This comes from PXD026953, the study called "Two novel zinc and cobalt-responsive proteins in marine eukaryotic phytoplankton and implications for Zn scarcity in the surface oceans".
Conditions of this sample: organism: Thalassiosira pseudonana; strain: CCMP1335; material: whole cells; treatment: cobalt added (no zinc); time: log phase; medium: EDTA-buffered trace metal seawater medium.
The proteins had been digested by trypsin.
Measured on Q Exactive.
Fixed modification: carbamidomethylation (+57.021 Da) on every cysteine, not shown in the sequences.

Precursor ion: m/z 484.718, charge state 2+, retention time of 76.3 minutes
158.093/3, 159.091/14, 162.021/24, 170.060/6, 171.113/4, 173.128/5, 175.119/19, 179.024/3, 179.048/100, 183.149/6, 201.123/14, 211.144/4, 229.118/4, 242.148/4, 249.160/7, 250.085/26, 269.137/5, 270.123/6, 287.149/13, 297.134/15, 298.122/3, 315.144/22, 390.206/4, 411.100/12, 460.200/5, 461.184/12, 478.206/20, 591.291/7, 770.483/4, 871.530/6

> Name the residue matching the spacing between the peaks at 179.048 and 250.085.
Gap of 71.037 observed, consistent with residue mass 71.037 for alanine (A).

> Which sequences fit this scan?
#1 QWYIQAC (near certain)

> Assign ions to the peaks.
159.091 [imm(W)]; 179.048 [y1]; 242.148 [int IQ]; 250.085 [y2]; 287.149 [a2]; 297.134 [b2-H2O]; 298.122 [b2-NH3]; 315.144 [b2]; 460.200 [b3-H2O]; 461.184 [b3-NH3]; 478.206 [b3]; 591.291 [b4]

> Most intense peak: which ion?
m/z 179.048 is due to y1, that is, the last residue (C), charge 1+.

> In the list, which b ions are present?
b2, b3 and b4.